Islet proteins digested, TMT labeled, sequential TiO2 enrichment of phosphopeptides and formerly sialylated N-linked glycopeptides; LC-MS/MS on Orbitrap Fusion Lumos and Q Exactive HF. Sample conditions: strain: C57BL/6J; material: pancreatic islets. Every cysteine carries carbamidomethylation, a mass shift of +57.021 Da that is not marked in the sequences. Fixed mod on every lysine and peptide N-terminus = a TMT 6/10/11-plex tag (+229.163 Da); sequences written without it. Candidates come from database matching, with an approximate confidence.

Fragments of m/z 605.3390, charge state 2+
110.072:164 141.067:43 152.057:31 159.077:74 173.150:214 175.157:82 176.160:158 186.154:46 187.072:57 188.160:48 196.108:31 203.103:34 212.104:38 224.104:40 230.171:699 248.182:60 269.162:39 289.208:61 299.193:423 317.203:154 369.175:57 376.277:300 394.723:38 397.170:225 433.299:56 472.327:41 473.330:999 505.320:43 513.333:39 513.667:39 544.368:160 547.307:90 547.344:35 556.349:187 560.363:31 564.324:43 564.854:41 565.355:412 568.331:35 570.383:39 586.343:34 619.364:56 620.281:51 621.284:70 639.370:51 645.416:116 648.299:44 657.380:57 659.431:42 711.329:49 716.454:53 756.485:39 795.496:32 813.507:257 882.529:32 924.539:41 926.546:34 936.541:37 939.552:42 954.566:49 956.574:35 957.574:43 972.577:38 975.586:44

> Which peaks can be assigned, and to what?
whole tag: 230.171
a1: 369.175
y1: 376.277
b1: 397.170
y2: 473.330
y3: 544.368
prec-H3PO4++: 556.349
b4-H3PO4: 568.331
b5-H3PO4: 639.370
y4: 645.416
b4-H2O: 648.299
y5: 716.454
y6-H2O: 795.496
y6: 813.507

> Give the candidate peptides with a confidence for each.
#1 S(+79.97)PATAPK	99%

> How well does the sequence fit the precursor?
Calculated m/z: 605.3359; error: +5.2 ppm.